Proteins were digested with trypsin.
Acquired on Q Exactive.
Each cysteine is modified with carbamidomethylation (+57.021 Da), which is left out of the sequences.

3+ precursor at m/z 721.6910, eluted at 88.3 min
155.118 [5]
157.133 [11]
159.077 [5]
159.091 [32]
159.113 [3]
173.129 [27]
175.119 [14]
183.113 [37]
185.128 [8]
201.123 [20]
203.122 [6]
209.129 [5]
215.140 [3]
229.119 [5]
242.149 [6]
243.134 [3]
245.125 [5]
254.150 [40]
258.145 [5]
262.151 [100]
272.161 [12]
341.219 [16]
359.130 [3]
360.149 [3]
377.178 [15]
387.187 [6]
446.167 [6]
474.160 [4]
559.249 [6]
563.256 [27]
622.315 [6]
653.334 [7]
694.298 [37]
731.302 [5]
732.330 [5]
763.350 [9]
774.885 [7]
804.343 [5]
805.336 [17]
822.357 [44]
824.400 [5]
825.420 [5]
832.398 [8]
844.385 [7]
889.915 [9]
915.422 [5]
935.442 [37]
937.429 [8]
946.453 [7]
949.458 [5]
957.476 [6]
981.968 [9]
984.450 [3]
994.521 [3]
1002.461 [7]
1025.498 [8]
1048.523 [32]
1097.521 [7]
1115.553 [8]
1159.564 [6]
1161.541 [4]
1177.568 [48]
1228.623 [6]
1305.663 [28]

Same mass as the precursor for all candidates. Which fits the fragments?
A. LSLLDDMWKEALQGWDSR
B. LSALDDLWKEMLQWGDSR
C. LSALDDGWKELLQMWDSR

C, sequence LSALDDGWKELLQMWDSR. Counting the matched b and y ions gives 7 for A, 11 for B and 20 for C.

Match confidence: firm, 99%
Fragment matches: 157.133 internal AL-28 | 159.077 internal SA | 159.091 imm. W | 173.129 a2 | 175.119 y1 | 183.113 b2-18 | 185.128 internal AL | 201.123 b2 | 215.140 internal EL-28 | 229.119 internal LD | 242.149 internal LQ | 243.134 internal EL | 245.125 y2-17 | 254.150 b3-18 | 258.145 internal KE | 262.151 y2 | 272.161 b3 | 360.149 y3-17 | 377.178 y3 | 387.187 internal SALD | 474.160 internal DDGW | 563.256 y4 | 653.334 y10(2+) | 694.298 y5 | 774.885 y12(2+) | 804.343 y6-18 | 805.336 y6-17 | 822.357 y6 | 832.398 y13(2+) | 889.915 y14(2+) | 935.442 y7 | 946.453 y15(2+) | 981.968 y16(2+) | 1025.498 y17(2+) | 1048.523 y8 | 1097.521 b10-18 | 1159.564 y9-18 | 1177.568 y9 | 1228.623 b11 | 1305.663 y10